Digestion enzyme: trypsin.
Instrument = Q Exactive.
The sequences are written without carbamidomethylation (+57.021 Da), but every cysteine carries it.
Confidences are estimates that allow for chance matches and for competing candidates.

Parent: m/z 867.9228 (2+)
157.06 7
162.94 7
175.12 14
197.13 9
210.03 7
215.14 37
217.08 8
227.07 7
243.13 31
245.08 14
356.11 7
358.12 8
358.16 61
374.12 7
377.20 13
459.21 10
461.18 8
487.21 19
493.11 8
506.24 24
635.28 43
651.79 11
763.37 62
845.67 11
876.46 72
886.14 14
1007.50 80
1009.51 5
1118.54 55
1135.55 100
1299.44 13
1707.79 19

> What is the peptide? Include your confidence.
LEDEIQMLKEEMAR
Posterior probability: 0.99

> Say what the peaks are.
1135.55 is y(9), 1007.50 is y(8), 876.46 is y(7), 763.37 is y(6), 358.16 is b(3), 1118.54 is y(9)-17, 635.28 is y(5), 215.14 is a(2), 243.13 is b(2), 506.24 is y(4), 487.21 is b(4), 245.08 is int ED, 175.12 is y(1), 377.20 is y(3), 459.21 is a(4), 217.08 is int ED-28, 227.07 is int ED-18, 356.11 is int EDE-18, 374.12 is int EDE